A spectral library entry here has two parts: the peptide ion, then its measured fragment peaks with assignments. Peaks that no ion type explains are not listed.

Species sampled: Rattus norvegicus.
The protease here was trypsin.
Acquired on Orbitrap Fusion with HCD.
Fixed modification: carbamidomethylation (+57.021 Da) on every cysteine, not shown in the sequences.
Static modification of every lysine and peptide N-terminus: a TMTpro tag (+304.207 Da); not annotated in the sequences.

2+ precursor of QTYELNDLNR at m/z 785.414
136.076:7.0 (imm(Y))
158.092:11.1 (y1-NH3)
175.119:40.2 (y1)
228.134:6.2 (LN internal)
230.077:3.8 (ND internal)
237.123:2.9 (TY-CO internal)
265.118:4.6 (TY internal)
272.135:14.7 (y2-NH3)
289.162:5.9 (y2)
293.113:3.7 (YE internal)
305.214:9.0 (cleaved tag)
343.161:10.6 (LND internal)
385.219:12.0 (y3-NH3)
394.160:3.8 (TYE internal)
402.246:100.0 (y3)
405.278:10.6 (a1)
433.273:27.4 (b1)
500.246:4.3 (y4-NH3)
506.326:2.9 (a2)
516.310:4.5 (b2-H2O)
517.272:7.3 (y4)
534.320:15.4 (b2)
614.289:7.0 (y5-NH3)
631.315:4.7 (y5)
669.389:4.6 (a3)
679.373:2.6 (b3-H2O)
697.384:11.6 (b3)
727.372:3.0 (y6-NH3)
744.400:23.9 (y6)
798.431:4.5 (a4)
826.426:27.1 (b4)
873.442:4.8 (y7)
939.510:5.5 (b5)
1036.504:7.7 (y8)
1137.553:8.9 (y9)
1168.579:10.0 (b7)
Conf.: 99%

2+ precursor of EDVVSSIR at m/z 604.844
158.092:18.5 (y1-NH3)
175.119:98.0 (y1)
271.176:16.0 (y2-NH3)
288.203:14.2 (y2)
305.214:9.7 (cleaved tag)
358.208:6.1 (y3-NH3)
375.235:8.4 (y3)
434.257:10.7 (b1)
445.240:8.9 (y4-NH3)
462.267:11.0 (y4)
549.283:58.5 (b2)
561.335:12.3 (y5)
595.838:10.9 (p-H2O 2+)
620.357:6.2 (a3)
648.352:55.5 (b3)
660.403:100.0 (y6)
747.420:19.8 (b4)
775.430:28.0 (y7)
816.441:10.0 (b5-H2O)
834.452:10.2 (b5)
903.474:17.9 (b6-H2O)
921.484:9.9 (b6)
Conf.: 99%